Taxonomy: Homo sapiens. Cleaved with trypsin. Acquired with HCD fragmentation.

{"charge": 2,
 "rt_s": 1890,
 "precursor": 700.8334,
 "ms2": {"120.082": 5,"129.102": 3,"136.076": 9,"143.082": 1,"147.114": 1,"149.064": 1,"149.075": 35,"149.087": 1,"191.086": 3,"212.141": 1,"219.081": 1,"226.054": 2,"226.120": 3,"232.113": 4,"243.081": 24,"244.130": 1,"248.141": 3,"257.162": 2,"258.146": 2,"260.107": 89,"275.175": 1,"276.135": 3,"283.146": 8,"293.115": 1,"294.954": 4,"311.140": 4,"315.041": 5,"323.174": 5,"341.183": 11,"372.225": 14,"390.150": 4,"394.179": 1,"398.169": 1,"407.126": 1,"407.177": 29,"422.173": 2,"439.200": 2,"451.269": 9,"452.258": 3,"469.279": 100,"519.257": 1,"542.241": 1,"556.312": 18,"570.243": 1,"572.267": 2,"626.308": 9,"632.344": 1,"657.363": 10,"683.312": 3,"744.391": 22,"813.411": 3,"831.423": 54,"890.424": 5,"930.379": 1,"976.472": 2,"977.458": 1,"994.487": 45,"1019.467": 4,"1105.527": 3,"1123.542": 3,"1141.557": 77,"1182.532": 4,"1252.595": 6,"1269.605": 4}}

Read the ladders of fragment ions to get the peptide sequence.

The uncharged mass of the precursor at m/z 700.8334 (2+) is 1399.652 Da.

From the C-terminus, the y series, with water plus one proton (19.018) as its origin:
y1 147.114: +128.096 = K
y2 275.175: +128.061 = Q
y3 372.225: +97.050 = P
y4 469.279: +97.054 = P
y5 556.312: +87.033 = S
y6 657.363: +101.051 = T
y7 744.391: +87.028 = S
y8 831.423: +87.032 = S
y9 994.487: +163.064 = Y
y10 1141.557: +147.070 = F
y11 1269.605: +128.048 = Q
Delta (MH+ - last y): 131.05 = M

Series: b; read from: N-terminus; start: a proton (1.007):
b2 260.107: +259.100 = perhaps C(+57.02) + V, or M + Q (order unknown)
b3 407.177: +147.070 = F
b4 570.243: +163.066 = Y

Match = MQFYSSTSPPQK, mass (calc.) = 1399.644 Da.

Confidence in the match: very strong
Identified fragments: {"imm F": 120.082, "y1-H2O": 129.102, "imm Y": 136.076, "y1": 147.114, "internal PQ": 226.120, "a2": 232.113, "b2-NH3": 243.081, "internal QF-CO": 248.141, "y2-H2O": 257.162, "y2-NH3": 258.146, "b2": 260.107, "y2": 275.175, "internal QF": 276.135, "internal FY-CO": 283.146, "internal FY": 311.140, "internal PPQ": 323.174, "y3": 372.225, "b3-NH3": 390.150, "internal FYS": 398.169, "b3": 407.177, "internal QFY": 439.200, "y4-H2O": 451.269, "y4": 469.279, "y5": 556.312, "b4": 570.243, "y11-H2O++": 626.308, "y6": 657.363, "y7": 744.391, "y8-H2O": 813.411, "y8": 831.423, "y9-H2O": 976.472, "y9-NH3": 977.458, "y9": 994.487, "y10-H2O": 1123.542, "y10": 1141.557, "y11-NH3": 1252.595, "y11": 1269.605}